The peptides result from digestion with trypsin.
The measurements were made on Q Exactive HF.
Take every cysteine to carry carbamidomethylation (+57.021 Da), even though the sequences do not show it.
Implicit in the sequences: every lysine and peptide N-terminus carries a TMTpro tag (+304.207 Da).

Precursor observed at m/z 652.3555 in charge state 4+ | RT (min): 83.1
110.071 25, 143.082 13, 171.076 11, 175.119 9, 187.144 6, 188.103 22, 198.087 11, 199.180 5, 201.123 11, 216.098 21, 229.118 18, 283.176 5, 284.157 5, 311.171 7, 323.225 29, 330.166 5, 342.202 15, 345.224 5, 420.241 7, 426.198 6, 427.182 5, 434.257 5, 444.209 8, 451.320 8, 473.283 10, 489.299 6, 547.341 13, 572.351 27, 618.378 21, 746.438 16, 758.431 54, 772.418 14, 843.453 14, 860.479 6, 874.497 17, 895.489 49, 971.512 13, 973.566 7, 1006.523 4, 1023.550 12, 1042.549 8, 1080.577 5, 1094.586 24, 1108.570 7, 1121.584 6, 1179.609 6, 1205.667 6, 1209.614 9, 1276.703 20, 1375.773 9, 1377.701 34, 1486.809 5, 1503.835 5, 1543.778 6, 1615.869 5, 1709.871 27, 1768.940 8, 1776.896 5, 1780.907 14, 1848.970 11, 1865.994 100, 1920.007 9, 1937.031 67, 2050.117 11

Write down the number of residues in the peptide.
Length: 21 residues.

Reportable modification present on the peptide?
None.

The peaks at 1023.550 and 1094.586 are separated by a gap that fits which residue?
A gap of 71.036 fits alanine (A), residue mass 71.037.

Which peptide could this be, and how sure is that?
NTLDLIAPSPADAQHWVQGLR 0.99

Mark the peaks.
y1 175.119; y3 345.224; y4 473.283; y5 572.351; y6 758.431; y7 895.489; y8 1023.550; y9 1094.586; y10 1209.614; y12 1377.701; b15 1848.970; y8-NH3 1006.523; y14-H2O 1543.778; int. TLD 330.166; int. LDL 342.202; imm H 110.071

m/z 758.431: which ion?
The peak at m/z 758.431 is the ion y6, which here means the last 6 residues (WVQGLR), charge 1+.